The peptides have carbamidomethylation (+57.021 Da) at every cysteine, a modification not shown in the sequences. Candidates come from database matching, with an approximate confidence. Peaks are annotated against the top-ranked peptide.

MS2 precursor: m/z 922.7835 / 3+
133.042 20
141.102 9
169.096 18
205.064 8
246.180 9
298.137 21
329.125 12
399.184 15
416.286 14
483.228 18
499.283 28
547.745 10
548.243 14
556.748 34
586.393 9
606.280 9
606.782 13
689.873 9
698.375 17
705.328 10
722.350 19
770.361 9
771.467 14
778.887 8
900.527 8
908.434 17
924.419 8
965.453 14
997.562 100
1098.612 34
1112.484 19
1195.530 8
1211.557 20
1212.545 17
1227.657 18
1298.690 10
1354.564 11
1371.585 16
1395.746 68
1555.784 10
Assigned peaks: y2 246.180; y4 416.286; y6 586.393; y8 771.467; y10 997.562; y10^2 499.283; y11 1098.612; y12 1227.657; y13 1298.690; y14 1395.746; y14^2 698.375; y15 1555.784; b6 722.350; b7 908.434; b8 965.453; b8^2 483.228; b9 1112.484; b9^2 556.748; b10 1211.557; b10^2 606.280; b11 1371.585; b6-NH3 705.328; b9-H2O^2 547.745; b9-NH3^2 548.243; b11-NH3 1354.564; b22-H2O^2 1195.530; int PA-CO 141.102; int PA 169.096; int GM[Oxidation] 205.064; int PAE 298.137; int CPA 329.125; int PAET 399.184; Imm-C(cam) 133.042; b10^2+i 606.782
Rank 1: QLHNTQWGM[Oxidation]VCPAETPEGQAVGLVK, probability 0.98
PTMs: oxidation on M9
Formula: C119H188N34O38S2
Matched intensity: 92%
Backbone bonds with an ion: 14 of 24
Source protein: DNA-directed RNA polymerase II subunit RPB2 (rpb-2, Q10578)
Taxon: Caenorhabditis elegans
Residues the ladder does not order: Q1-Q6, P16-E17, G18-Q19, A20-V21, G22-L23, V24-K25

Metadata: The biological material was derived from Caenorhabditis elegans. Sample conditions: material: embryos; treatment: heat stress (26 °C); extract: GFP-Trap immunoprecipitation. The proteins underwent trypsin digestion. The mass spectrometer used was Orbitrap Exploris 480, with HCD as the fragmentation method.